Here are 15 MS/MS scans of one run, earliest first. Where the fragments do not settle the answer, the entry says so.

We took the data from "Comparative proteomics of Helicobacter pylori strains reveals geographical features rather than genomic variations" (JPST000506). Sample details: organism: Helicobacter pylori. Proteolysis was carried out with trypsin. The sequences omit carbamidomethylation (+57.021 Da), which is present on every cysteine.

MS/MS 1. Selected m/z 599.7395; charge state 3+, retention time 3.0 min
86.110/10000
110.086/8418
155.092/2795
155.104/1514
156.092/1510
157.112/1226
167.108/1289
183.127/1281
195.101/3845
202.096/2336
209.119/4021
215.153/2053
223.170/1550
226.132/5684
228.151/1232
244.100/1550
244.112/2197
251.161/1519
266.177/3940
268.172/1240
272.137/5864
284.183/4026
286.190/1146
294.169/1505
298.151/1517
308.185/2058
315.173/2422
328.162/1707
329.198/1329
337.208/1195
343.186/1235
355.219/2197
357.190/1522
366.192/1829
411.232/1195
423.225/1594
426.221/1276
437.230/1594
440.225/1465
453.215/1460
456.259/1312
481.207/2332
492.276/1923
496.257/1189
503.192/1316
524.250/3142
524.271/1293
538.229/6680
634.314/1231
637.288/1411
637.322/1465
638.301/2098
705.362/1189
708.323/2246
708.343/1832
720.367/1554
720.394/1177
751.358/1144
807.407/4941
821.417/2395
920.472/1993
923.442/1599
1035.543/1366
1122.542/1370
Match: unidentified

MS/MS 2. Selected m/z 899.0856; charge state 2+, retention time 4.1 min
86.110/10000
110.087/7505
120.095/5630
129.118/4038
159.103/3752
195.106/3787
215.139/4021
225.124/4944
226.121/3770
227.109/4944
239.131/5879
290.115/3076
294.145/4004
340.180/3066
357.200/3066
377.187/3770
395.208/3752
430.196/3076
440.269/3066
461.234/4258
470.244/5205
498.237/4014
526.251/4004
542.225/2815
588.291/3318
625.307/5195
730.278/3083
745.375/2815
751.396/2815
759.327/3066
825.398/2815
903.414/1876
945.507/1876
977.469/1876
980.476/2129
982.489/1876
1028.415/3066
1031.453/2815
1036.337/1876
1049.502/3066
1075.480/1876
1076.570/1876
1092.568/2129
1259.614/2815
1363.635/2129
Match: no confident match

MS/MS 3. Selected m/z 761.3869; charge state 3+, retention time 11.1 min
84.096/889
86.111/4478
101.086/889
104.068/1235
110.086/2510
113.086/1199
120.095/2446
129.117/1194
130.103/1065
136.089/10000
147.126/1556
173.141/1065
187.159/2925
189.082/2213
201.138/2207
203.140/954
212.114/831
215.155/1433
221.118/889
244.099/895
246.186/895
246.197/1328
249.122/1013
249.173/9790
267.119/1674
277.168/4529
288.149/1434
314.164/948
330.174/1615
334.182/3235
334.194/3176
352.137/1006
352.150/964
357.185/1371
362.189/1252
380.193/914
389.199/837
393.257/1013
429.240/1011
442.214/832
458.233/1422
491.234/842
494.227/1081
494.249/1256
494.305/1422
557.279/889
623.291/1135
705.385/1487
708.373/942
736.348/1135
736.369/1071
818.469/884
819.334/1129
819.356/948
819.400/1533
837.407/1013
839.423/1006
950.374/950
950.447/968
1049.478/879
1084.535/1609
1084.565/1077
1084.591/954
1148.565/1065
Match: no peptide assigned

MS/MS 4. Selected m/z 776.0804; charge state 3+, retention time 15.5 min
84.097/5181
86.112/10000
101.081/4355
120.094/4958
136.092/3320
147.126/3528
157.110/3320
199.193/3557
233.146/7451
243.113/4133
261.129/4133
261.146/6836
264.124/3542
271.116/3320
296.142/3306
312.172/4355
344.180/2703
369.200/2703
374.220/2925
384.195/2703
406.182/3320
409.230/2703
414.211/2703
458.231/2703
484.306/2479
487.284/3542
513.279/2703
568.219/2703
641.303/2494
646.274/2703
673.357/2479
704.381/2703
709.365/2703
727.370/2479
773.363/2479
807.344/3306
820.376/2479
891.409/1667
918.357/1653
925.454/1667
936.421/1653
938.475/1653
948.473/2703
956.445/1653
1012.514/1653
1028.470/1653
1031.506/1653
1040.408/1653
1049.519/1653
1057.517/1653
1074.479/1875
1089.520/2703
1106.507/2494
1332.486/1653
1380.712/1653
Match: no peptide assigned

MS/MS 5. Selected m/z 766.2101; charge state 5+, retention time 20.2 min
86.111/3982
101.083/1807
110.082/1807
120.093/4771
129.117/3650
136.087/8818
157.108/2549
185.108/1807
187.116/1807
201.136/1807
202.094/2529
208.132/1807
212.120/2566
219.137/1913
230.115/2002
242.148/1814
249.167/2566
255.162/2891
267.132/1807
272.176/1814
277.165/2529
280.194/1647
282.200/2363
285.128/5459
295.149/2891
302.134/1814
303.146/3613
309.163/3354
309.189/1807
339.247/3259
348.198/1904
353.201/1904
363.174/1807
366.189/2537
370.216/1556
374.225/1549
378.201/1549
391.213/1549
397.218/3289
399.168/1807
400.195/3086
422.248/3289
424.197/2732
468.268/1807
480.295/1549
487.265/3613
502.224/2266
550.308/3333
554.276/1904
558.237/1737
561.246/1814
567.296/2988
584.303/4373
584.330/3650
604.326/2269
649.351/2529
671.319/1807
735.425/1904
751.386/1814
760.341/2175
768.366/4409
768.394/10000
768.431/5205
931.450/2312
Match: SNTLYAQLQPLKPALDPPNIQVYLAFYPSPSQPR (60%)
Interpreted peaks: 272.176 = y2, 487.265 = y4, 584.303 = y5, 671.319 = y6, 768.394 = y7, 931.450 = y8, 157.108 = y1-18, 567.296 = y5-17, 751.386 = y7-17, 285.128 = b3-18, 399.168 = b4-17, 561.246 = b5-18, 760.341 = b7-18, 378.201 = int(TLY)

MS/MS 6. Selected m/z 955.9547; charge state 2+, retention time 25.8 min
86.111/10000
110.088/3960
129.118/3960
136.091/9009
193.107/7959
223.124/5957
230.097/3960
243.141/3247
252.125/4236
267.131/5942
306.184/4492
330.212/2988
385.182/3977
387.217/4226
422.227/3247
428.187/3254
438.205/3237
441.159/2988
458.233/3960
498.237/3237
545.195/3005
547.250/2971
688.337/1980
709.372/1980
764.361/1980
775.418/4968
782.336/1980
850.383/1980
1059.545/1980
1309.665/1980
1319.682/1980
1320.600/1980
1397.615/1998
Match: no confident match

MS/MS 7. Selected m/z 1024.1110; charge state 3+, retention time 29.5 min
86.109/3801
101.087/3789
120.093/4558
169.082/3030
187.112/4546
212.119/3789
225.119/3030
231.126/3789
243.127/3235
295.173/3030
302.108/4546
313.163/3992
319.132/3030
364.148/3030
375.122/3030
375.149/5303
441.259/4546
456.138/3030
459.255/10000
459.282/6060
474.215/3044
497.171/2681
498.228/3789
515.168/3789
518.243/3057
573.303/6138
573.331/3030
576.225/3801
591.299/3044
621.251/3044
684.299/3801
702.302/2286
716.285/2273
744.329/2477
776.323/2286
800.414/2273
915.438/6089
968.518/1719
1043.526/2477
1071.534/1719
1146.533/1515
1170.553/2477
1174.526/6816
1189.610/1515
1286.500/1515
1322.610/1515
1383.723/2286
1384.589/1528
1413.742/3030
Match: unidentified

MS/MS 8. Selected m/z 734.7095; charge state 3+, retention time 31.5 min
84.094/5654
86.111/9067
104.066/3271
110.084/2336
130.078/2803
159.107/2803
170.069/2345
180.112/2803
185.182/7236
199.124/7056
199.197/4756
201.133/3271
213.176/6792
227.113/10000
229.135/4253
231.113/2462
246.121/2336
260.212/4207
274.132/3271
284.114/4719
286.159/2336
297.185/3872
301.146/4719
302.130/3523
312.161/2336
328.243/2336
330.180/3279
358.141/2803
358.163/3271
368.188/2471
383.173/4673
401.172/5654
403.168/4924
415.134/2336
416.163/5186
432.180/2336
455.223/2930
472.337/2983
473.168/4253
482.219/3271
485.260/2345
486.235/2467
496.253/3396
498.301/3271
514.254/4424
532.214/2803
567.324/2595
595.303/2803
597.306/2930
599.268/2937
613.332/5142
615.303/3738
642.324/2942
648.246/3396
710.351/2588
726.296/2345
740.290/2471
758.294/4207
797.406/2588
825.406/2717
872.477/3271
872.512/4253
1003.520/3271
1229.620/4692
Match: no peptide assigned

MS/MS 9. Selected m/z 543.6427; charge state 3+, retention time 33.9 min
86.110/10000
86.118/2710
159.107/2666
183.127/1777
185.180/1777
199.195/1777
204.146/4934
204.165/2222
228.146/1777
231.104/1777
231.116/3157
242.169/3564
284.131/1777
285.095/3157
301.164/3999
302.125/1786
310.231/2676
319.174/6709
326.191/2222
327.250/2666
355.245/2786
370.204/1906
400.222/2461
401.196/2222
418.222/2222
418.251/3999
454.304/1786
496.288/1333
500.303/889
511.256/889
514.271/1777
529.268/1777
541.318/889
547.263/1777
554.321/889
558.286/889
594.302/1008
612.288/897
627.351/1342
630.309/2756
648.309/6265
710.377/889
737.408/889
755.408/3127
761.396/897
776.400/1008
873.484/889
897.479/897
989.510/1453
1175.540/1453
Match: no reliable match

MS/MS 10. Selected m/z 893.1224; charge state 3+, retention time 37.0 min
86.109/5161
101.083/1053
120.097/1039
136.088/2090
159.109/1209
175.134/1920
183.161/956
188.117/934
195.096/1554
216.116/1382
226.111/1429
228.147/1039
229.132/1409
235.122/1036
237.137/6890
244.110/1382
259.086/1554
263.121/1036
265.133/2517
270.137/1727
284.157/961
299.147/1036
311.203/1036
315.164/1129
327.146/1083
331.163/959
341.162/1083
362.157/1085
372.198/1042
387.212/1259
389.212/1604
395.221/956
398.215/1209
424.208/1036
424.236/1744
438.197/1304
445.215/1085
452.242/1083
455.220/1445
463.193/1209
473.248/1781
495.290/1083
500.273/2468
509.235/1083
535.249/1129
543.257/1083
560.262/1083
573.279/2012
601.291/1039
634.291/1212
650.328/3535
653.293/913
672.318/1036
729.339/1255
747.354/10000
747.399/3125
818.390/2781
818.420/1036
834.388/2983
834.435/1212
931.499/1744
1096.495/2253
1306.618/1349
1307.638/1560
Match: DFVPCGLNDLDPVSTTAKM[+15.9949]IDKPK (60%)
Interpreted peaks: 747.399 = y6, 362.157 = b3

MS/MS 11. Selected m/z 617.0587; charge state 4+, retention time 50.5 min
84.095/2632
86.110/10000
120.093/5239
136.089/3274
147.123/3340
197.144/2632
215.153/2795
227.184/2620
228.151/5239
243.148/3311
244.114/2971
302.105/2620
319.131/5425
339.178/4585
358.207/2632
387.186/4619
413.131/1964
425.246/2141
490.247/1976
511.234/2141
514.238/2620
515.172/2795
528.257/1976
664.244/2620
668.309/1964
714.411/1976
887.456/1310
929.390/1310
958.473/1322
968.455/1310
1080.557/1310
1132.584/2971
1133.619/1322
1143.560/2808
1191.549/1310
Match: unknown

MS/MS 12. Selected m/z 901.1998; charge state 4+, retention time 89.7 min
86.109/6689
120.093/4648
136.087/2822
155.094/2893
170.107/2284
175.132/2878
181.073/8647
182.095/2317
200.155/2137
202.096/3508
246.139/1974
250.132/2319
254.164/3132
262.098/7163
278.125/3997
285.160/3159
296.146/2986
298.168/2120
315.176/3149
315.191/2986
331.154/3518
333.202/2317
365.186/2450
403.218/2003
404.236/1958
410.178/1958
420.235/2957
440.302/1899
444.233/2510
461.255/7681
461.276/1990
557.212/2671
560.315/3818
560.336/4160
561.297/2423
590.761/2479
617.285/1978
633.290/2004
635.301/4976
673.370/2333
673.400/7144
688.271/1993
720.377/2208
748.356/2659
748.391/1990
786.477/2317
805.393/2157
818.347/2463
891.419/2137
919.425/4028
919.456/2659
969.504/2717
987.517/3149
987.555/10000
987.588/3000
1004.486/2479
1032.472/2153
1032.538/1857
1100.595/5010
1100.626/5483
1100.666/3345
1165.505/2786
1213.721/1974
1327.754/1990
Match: NM[+15.9949]PQNSHAIGNIIGGFMQANYNILSNLIVGAGTR (85%)
Interpreted peaks: 461.255 = y5, 560.315 = y6, 673.400 = y7, 786.477 = y8, 987.555 = y10, 1100.626 = y11, 1213.721 = y12, 1327.754 = y13, 688.271 = b6, 590.761 = b11^2, 315.176 = y3-18, 1032.538 = y19-18^2, 891.419 = b17-17^2, 285.160 = int(IGN), 410.178 = int(NSHA)

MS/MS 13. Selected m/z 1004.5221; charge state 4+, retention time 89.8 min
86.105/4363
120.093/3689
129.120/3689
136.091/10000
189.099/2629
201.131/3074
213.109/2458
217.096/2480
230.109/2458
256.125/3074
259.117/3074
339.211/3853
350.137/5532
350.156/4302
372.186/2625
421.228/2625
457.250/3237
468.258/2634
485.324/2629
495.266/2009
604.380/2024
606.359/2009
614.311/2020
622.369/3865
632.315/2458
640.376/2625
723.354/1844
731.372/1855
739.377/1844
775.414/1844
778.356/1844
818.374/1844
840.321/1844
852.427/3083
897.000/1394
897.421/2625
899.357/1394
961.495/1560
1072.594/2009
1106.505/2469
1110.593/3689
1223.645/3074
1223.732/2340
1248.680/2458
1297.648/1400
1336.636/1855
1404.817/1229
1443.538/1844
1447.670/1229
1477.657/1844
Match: DAYVLSYEEIDQKIEELLAIGGTQILFQGGVHPQLK (60%)
Interpreted peaks: 485.324 = y4, 622.369 = y5, 1110.593 = y10, 1223.732 = y11, 897.000 = y17^2, 350.137 = b3

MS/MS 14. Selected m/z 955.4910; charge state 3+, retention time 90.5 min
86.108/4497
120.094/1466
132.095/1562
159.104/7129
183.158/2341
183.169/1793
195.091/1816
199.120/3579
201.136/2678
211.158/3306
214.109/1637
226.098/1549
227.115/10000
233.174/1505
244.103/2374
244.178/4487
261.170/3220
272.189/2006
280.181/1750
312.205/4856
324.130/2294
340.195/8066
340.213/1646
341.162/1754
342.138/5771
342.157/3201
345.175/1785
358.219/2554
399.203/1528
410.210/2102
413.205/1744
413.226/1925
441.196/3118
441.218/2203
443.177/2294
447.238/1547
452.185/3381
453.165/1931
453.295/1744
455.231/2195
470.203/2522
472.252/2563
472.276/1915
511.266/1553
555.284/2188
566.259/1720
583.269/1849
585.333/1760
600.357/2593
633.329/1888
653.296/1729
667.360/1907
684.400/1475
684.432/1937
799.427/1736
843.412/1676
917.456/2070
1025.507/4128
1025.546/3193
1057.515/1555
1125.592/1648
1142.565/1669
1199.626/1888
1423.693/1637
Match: ENPEIIFIWWISPLTPEDVLNNPK (85%)
Interpreted peaks: 358.219 = y3, 472.252 = y4, 585.333 = y5, 684.400 = y6, 799.427 = y7, 1025.507 = y9, 1423.693 = y13, 470.203 = b4, 583.269 = b5, 843.412 = b7, 1142.565 = b9, 340.195 = y3-18, 455.231 = y4-17, 667.360 = y6-17, 555.284 = y10-17^2, 324.130 = b3-17, 452.185 = b4-18, 453.165 = b4-17, 566.259 = b5-17, 1125.592 = b9-17, 441.196 = int(PEDV), 443.177 = int(TPED), 447.238 = int(FIW)

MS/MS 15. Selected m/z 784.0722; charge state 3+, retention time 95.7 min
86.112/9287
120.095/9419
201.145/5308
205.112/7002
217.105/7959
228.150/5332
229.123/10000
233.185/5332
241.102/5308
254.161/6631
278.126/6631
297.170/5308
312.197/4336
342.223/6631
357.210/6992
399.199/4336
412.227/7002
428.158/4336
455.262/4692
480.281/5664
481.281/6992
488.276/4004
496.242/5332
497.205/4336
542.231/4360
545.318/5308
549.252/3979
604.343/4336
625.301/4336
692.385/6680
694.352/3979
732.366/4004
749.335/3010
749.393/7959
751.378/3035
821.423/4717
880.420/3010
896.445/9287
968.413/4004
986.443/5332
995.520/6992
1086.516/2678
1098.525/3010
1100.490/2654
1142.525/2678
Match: not identified